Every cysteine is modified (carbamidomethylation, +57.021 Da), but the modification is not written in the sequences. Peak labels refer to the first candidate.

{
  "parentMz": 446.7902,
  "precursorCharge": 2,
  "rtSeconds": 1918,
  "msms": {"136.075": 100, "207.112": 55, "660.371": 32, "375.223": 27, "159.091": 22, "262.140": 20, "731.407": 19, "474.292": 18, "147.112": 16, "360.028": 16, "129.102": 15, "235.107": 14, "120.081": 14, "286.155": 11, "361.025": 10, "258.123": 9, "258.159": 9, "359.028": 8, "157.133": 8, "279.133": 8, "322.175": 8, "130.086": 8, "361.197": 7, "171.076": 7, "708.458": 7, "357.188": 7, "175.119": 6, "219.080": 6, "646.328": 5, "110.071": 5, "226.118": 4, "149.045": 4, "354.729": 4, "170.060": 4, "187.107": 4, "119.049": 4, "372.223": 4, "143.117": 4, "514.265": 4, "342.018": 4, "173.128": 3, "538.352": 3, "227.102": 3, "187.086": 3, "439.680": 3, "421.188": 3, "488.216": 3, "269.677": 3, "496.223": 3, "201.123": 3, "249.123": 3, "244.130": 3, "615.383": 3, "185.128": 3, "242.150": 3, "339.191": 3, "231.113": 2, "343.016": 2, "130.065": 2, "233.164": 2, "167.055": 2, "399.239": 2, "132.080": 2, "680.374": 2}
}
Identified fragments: imm. H (110.071), a2 (157.133), y1 (175.119), b2 (185.128), b3 (242.150), y4 2+ (269.677), y6 2+ (354.729), y4 (538.352), y6 (708.458)
Candidates, best first: {"ALGLHLLR": "more likely than not, 80%", "something unlisted": "less likely, 20%"}
Precursor neutral mass: 891.566 Da

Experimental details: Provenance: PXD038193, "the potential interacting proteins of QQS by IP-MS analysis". The sample was sourced from Arabidopsis thaliana. Conditions of this sample: material: anthers; time: flower stage 12-15; genotype: wild type; extract: anti-FLAG immunoprecipitation. The digestion used trypsin. The instrument in this experiment was LTQ; ions were fragmented by HCD.